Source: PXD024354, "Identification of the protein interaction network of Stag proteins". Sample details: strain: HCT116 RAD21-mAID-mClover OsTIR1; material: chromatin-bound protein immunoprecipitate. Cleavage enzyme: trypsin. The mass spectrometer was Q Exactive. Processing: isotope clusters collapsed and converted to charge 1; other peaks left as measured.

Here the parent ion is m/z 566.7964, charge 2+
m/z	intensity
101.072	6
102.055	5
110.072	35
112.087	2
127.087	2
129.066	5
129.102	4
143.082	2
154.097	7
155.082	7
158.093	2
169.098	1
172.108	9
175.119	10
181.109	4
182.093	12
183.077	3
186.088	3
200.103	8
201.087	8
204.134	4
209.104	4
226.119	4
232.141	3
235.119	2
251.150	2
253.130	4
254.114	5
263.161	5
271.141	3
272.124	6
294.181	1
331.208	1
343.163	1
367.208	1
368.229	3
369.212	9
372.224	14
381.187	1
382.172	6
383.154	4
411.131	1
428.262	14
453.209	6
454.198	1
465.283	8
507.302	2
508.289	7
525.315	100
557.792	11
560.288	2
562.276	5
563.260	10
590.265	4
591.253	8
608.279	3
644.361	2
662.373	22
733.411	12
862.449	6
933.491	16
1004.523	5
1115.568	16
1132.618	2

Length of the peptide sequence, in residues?
Its length is 11 residues.

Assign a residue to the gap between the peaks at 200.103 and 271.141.
A gap of 71.038 fits alanine (A), residue mass 71.037.

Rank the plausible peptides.
1. QAAEAHPPVGR | 0.99

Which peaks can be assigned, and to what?
a1 101.07
Imm-E 102.06
Imm-H 110.07
Imm-R-NH3 112.09
internal-AA 143.08
y1-NH3 158.09
a2 172.11
y1 175.12
internal-AH-CO 181.11
b2-H2O 182.09
b2-NH3 183.08
b2 200.10
internal-AE 201.09
internal-AH 209.10
y2 232.14
internal-HP 235.12
b3-H2O 253.13
b3-NH3 254.11
y5++ 263.16
b3 271.14
internal-AAE 272.12
internal-PPV 294.18
y3 331.21
internal-AAEA 343.16
y7++ 367.21
b4-H2O 382.17
b4-NH3 383.15
y4 428.26
b5-H2O 453.21
b5-NH3 454.20
y5-NH3 508.29
y5 525.32
prec-H2O++ 557.79
b6-H2O 590.27
b6-NH3 591.25
b6 608.28
y6 662.37
y7 733.41
y8 862.45
y9 933.49
y10 1004.52

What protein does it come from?
Cohesin subunit SA-1 (STAG1, Q8WVM7), residues 535 to 545.

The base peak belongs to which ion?
The ion y5 accounts for m/z 525.315: the last 5 residues (PPVGR), charge 1+.

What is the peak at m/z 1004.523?
The signal at m/z 1004.523 corresponds to y10, namely the last 10 residues (AAEAHPPVGR), charge 1+.

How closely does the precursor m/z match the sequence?
Expected m/z 566.7965; deviation -0.2 ppm.